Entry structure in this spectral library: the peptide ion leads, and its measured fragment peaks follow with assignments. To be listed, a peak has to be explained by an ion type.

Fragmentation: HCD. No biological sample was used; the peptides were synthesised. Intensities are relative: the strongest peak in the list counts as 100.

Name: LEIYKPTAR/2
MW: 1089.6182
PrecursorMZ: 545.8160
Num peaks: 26
136.076 2 Imm-Y
175.119 5 y(1)+
215.139 19 a(2)+
243.134 73 b(2)+
249.160 4 int. IY-CO
277.155 4 int. IY
286.680 4 y(5)++
292.166 13 int. YK
328.222 2 a(3)+
356.218 34 b(3)+
368.211 8 y(6)++
405.249 2 int. IYK
406.198 3 int. EIY
424.753 100 y(7)++
444.257 70 y(4)+
480.269 8 y(8)-H2O++
489.275 38 y(8)++
491.286 8 a(4)+
519.281 9 b(4)+
536.815 7 p-H2O++
572.352 40 y(5)+
647.381 2 b(5)+
735.416 53 y(6)+
848.500 30 y(7)+
916.515 2 b(8)+
977.547 2 y(8)+
Chance of being right: 99%

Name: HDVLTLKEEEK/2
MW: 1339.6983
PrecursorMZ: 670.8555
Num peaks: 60
110.071 100 Imm-H
129.102 39 y(1)-H2O+
130.086 8 y(1)-NH3+
147.113 11 y(1)+
187.108 3 int. DV-CO
187.143 2 int. LT-CO
213.159 3 int. VL
215.102 6 int. DV
215.139 4 int. LT
225.099 3 a(2)+
231.097 2 int. EE-CO
235.082 9 b(2)-H2O+
241.081 3 int. EE-H2O
242.186 8 int. LK
253.093 92 b(2)+
258.144 17 y(2)-H2O+
259.092 4 int. EE
276.155 10 y(2)+
296.197 4 int. VLT-H2O
314.206 6 int. VLT
324.164 5 a(3)+
328.186 4 int. DVL
334.150 30 b(3)-H2O+
343.234 3 int. TLK
352.161 30 b(3)+
353.219 2 int. LKE-H2O
371.231 2 int. LKE
387.187 16 y(3)-H2O+
388.135 3 int. EEE
405.197 6 y(3)+
427.292 2 int. VLTL
429.235 6 int. DVLT
437.250 4 a(4)+
459.757 2 b(8)-H2O++
465.246 12 b(4)+
468.763 3 b(8)++
472.276 4 int. TLKE
500.273 2 int. LKEE
516.230 11 y(4)-H2O+
533.287 3 b(9)++
534.239 14 y(4)+
548.283 16 b(5)-H2O+
566.294 11 b(5)+
644.325 3 y(5)-H2O+
651.383 3 a(6)+
661.368 9 b(6)-H2O+
661.854 4 p-H2O++
662.338 19 y(5)+
679.378 8 b(6)+
775.415 8 y(6)+
807.475 2 b(7)+
876.468 14 y(7)+
918.503 4 b(8)-H2O+
971.541 2 y(8)-H2O+
989.551 12 y(8)+
1065.570 2 b(9)+
1070.612 2 y(9)-H2O+
1088.622 11 y(9)+
1185.638 2 y(10)-H2O+
1203.642 10 y(10)+
Chance of being right: 99%

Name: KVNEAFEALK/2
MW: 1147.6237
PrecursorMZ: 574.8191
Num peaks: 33
129.102 81 y(1)-H2O+
130.087 7 y(1)-NH3+
147.113 28 y(1)+
200.175 1 a(2)+
210.160 2 b(2)-H2O+
211.144 4 b(2)-NH3+
228.171 13 b(2)+
242.186 1 y(2)-H2O+
260.197 10 y(2)+
325.187 3 b(3)-NH3+
331.234 14 y(3)+
342.212 2 b(3)+
409.707 2 b(7)++
436.711 1 b(8)-NH3++
445.224 4 b(8)++
454.233 2 b(4)-NH3+
460.278 4 y(4)+
471.255 4 b(4)+
510.774 1 y(9)++
542.292 4 b(5)+
565.815 9 p-H2O++
566.307 100 p-NH3++
607.345 7 y(5)+
678.382 12 y(6)+
689.359 3 b(6)+
807.426 7 y(7)+
818.404 11 b(7)+
889.442 19 b(8)+
904.443 2 y(8)-NH3+
921.469 57 y(8)+
974.527 2 a(9)+
1002.527 19 b(9)+
1020.537 39 y(9)+
Chance of being right: 99%